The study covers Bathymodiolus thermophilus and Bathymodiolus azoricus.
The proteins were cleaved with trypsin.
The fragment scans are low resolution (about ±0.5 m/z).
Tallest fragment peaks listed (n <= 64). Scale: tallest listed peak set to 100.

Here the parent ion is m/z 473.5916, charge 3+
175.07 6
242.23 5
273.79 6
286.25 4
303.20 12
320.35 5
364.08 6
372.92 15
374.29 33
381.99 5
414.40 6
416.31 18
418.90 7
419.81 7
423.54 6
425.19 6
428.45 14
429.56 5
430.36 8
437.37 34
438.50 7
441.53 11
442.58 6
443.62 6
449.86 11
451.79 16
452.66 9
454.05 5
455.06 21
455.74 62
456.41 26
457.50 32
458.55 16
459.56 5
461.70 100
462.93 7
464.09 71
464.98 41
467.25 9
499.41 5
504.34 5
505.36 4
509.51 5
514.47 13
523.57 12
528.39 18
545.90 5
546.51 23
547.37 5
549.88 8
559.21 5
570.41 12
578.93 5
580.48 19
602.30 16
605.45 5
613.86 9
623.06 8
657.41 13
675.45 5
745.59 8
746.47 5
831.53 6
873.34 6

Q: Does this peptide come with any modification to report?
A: No modifications to list.

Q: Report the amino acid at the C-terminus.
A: Arginine [R].

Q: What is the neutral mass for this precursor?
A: Result 1417.753 Da; calc: (m/z − 1.00728) × 3.

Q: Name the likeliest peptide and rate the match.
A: IKGTVASSEATAQR
ID confidence: very strong, 99%

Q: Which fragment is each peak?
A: [(175.07, "y1"), (242.23, "b2"), (303.20, "y2"), (372.92, "b8(2+) or y7-H2O(2+)"), (374.29, "y3"), (416.31, "y8-H2O(2+)"), (425.19, "y8(2+)"), (428.45, "b9-H2O(2+)"), (437.37, "b9(2+)"), (451.79, "y9-H2O(2+)"), (499.41, "b5"), (514.47, "b11-H2O(2+)"), (523.57, "b11(2+)"), (528.39, "y5-H2O"), (570.41, "b6"), (580.48, "y12-H2O(2+)"), (613.86, "b13-H2O(2+)"), (623.06, "b13(2+)"), (657.41, "b7"), (675.45, "y6")]